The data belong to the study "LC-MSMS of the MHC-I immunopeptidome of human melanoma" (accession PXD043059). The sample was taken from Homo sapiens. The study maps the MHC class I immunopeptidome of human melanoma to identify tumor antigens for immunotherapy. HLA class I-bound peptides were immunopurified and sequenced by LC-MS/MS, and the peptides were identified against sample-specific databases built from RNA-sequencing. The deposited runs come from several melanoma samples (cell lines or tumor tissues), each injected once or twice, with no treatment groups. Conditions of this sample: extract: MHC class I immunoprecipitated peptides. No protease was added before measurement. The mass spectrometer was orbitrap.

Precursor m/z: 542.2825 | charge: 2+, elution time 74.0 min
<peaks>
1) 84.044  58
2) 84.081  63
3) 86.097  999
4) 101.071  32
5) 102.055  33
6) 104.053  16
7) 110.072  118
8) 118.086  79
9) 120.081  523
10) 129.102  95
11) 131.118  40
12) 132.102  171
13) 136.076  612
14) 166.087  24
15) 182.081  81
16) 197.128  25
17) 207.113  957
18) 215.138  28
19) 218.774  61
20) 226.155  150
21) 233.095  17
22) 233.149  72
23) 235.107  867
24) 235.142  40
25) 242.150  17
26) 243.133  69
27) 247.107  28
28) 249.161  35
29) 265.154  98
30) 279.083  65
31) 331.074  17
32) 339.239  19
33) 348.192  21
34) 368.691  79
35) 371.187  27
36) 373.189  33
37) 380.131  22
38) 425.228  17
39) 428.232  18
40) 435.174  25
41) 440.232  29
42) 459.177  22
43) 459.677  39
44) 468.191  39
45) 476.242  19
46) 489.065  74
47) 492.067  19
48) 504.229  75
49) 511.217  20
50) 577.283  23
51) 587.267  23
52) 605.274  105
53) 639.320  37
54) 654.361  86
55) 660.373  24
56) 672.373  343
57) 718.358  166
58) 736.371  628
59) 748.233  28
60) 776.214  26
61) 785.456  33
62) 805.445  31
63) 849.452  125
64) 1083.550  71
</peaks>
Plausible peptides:
1. AYLPKMM[Oxidation]TL (55%)
2. AYLPKM[Oxidation]MTL (40%)
The fragments leave the site open.
Protein match: Elongin-A (ELOA, Q14241)
Location: 543-551
Organism: Homo sapiens
Fragment assignments, taking the likeliest candidate: 132.10 y1, 233.15 y2, 511.22 y4, 639.32 y5, 736.37 y6, 368.69 y6^2, 849.45 y7, 425.23 y7^2, 235.11 b2, 348.19 b3, 215.14 y2-H2O, 672.37 y6-CH4SO, 718.36 y6-H2O, 785.46 y7-CH4SO, 207.11 a2, 1083.55 prec, 226.16 int PK, 279.08 int MM[Oxidation], 339.24 int LPK, 380.13 int MM[Oxidation]T, 504.23 int PKMM[Oxidation], 605.27 int PKMM[Oxidation]T, 84.08 imm(K-NH3), 86.10 imm(L/I), 104.05 imm(M), 136.08 imm(Y)